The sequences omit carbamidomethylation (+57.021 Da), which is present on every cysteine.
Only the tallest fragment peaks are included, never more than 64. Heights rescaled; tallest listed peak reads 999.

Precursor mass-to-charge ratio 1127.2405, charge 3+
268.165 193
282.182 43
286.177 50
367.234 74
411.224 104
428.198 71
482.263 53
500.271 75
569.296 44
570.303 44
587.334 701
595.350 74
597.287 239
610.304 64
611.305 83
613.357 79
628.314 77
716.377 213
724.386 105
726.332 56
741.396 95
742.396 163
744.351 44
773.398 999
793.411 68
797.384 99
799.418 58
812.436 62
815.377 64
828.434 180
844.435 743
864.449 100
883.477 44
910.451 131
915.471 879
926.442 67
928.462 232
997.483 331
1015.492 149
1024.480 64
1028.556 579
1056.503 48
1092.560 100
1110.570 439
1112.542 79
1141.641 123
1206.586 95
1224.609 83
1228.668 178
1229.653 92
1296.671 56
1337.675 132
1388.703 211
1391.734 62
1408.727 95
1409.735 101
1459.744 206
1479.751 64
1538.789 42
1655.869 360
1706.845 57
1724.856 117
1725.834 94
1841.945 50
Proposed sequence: AITVDLEGESLPAIEGEPVACSLIAAGEPMLAR
Confidence in the match: 0.99
Error: -1.6 ppm | Bond coverage: 20 of 32 | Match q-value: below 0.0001 | Source protein: FAD-dependent oxidoreductase (HNV28_32745, A0A7Y4IQB0) | Protein's organism: Myxococcus xanthus | Neutral mass: 3378.700 Da | Stretches of unproven order: A1-T3, V4-D5, L11-A13, I14-E15, G16-E17, P18-V19, P29-R33
Assigned peaks:
268.165 193 b_3-18
282.182 43 int(LPA)
286.177 50 b_3
367.234 74 b_4-18
411.224 104 int(PAIE)
428.198 71 int(PVAC)
482.263 53 b_5-18
500.271 75 b_5
569.296 44 ?
570.303 44 y_5-17
587.334 701 y_5
595.350 74 b_6-18
597.287 239 int(PAIEGE)
610.304 64 ?
611.305 83 ?
613.357 79 b_6
628.314 77 int(PVACSL)
716.377 213 y_6
724.386 105 b_7-18
726.332 56 ?
741.396 95 ?
742.396 163 b_7
744.351 44 ?
773.398 999 y_7
793.411 68 ?
797.384 99 ?
799.418 58 b_8
812.436 62 ?
815.377 64 ?
828.434 180 y_16^2
844.435 743 y_8
864.449 100 ?
883.477 44 ?
910.451 131 b_9-18
915.471 879 y_9
926.442 67 ?
928.462 232 b_9
997.483 331 b_10-18
1015.492 149 b_10
1024.480 64 ?
1028.556 579 y_10
1056.503 48 ?
1092.560 100 ?
1110.570 439 b_11-18
1112.542 79 ?
1141.641 123 y_11
1206.586 95 ?
1224.609 83 ?
1228.668 178 y_12
1229.653 92 ?
1296.671 56 b_13
1337.675 132 ?
1388.703 211 y_13
1391.734 62 b_14-18
1408.727 95 ?
1409.735 101 ?
1459.744 206 y_14
1479.751 64 ?
1538.789 42 b_15
1655.869 360 y_16
1706.845 57 b_17-18
1724.856 117 b_17
1725.834 94 ?
1841.945 50 y_18

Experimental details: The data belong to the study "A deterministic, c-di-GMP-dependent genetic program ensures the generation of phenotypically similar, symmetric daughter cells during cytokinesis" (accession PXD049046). The sample derives from Myxococcus xanthus. Conditions of this sample: material: cells; treatment: biotin 100 µM and cephalexin 35 µg/ml; time: 4 h; medium: 1% CTT liquid medium; extract: streptavidin enrichment of biotinylated proteins, on-bead tryptic digest. The protease here was trypsin. The fragmentation method was HCD, and the measurements were made on Orbitrap Exploris 480.